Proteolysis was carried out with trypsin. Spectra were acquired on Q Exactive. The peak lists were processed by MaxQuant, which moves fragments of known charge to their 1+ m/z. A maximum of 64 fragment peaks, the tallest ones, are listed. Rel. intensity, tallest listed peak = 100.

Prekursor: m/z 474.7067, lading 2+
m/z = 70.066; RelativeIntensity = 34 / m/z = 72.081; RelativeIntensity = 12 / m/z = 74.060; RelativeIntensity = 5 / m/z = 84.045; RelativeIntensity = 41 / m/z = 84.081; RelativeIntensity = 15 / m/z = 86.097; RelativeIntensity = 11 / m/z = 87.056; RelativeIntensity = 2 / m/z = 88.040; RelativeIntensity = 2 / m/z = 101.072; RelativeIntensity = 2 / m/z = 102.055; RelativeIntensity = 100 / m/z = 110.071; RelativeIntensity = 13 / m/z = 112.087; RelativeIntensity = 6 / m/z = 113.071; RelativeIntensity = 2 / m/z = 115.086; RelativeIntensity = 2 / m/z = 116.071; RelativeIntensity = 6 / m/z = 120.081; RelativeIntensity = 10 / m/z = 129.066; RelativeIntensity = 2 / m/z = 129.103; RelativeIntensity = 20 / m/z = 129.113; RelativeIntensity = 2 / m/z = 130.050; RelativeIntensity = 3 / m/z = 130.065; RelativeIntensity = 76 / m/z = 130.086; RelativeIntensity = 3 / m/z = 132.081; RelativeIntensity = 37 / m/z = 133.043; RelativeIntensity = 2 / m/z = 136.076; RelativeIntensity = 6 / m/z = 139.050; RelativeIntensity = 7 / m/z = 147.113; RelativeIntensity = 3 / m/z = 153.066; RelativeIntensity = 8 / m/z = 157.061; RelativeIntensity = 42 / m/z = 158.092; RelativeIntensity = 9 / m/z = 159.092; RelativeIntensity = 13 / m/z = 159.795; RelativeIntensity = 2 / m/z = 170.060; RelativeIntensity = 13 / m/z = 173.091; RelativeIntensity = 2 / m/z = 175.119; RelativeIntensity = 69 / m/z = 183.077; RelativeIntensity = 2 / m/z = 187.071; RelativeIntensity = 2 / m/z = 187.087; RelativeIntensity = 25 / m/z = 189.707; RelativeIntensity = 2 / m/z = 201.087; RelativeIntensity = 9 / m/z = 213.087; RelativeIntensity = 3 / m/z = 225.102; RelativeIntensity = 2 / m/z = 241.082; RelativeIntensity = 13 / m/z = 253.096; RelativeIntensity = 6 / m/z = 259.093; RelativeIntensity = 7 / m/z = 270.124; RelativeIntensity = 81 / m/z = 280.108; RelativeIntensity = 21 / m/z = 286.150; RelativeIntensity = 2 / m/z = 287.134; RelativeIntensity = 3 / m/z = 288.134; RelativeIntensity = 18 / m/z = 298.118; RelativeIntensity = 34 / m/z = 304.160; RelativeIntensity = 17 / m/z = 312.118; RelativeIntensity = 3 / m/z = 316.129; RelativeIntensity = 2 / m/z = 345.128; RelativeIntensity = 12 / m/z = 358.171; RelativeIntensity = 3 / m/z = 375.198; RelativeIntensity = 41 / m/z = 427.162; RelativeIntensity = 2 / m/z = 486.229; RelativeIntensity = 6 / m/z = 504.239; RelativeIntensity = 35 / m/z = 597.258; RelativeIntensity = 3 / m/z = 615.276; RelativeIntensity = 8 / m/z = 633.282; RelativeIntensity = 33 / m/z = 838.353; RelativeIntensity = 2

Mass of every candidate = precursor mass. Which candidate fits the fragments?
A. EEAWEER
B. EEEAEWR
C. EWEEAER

Result: C, EWEEAER. The counts of b and y ions that match are 3 for A, 2 for B and 6 for C.

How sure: 99%
Peak annotations: 175.12 is y1; 304.16 is y2; 375.20 is y3; 504.24 is y4; 633.28 is y5; 316.13 is b2; 158.09 is y1-17; 286.15 is y2-18; 287.13 is y2-17; 358.17 is y3-17; 486.23 is y4-18; 615.28 is y5-18; 298.12 is b2-18; 427.16 is b3-18; 102.06 is a1; 288.13 is a2; 173.09 is internal-EA-28; 183.08 is internal-EA-18; 201.09 is internal-EA; 241.08 is internal-EE-18; 259.09 is internal-EE; 84.05 is E-18 immonium; 112.09 is R-17 immonium; 129.11 is R immonium; 159.09 is W immonium